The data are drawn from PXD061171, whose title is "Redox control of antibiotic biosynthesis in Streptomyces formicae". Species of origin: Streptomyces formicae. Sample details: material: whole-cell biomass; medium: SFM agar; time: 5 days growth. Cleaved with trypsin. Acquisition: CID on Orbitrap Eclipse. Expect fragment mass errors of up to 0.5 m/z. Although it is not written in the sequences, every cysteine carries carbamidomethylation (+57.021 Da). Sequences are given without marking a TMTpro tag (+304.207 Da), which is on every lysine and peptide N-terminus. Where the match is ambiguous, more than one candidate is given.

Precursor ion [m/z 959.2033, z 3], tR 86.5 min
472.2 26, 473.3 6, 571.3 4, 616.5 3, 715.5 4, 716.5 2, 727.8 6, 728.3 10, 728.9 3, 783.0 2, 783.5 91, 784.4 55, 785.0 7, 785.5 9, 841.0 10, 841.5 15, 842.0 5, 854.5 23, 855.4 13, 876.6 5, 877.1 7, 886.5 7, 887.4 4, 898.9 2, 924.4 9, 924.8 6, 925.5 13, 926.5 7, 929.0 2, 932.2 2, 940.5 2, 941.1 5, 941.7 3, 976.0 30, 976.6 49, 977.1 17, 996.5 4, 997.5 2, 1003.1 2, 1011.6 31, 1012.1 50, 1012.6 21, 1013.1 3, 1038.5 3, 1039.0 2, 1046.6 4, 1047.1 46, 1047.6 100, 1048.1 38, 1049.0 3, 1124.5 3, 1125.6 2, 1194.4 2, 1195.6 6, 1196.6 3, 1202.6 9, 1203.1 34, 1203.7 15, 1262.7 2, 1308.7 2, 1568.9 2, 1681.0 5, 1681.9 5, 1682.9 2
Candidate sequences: {"VLVVGNPANTNALIAQAAAPDVPAER": "probable"}
Mods: only the fixed ones
Calculated mass: 2874.5888 Da
Precursor mass error: -0.3 ppm
Bond coverage: 13 of 25
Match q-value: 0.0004
Protein: Malate dehydrogenase (mdh, A0A291QDZ5)
Measured neutral mass: 2874.588 Da
Fragment matches: y4 = 472.2, y4 M+1 = 473.3, y5 = 571.3, b3 = 616.5, b4 = 715.5, b4 M+1 = 716.5, b12^2 = 728.3, y7 = 783.5, y7 M+1 = 784.4, b14^2 = 841.5, y8 = 854.5, y8 M+1 = 855.4, b15^2 = 876.6, b6 = 886.5, b6 M+1 = 887.4, y9 = 925.5, y9 M+1 = 926.5, b17^2 = 976.6, y10 = 996.5, y10 M+1 = 997.5, b18^2 = 1011.6, b19^2 = 1047.6, y11 = 1124.5, y11 M+1 = 1125.6, y12 = 1195.6, y12 M+1 = 1196.6, b22^2 = 1203.1, y13 = 1308.7, b14 = 1681.0, b14 M+1 = 1681.9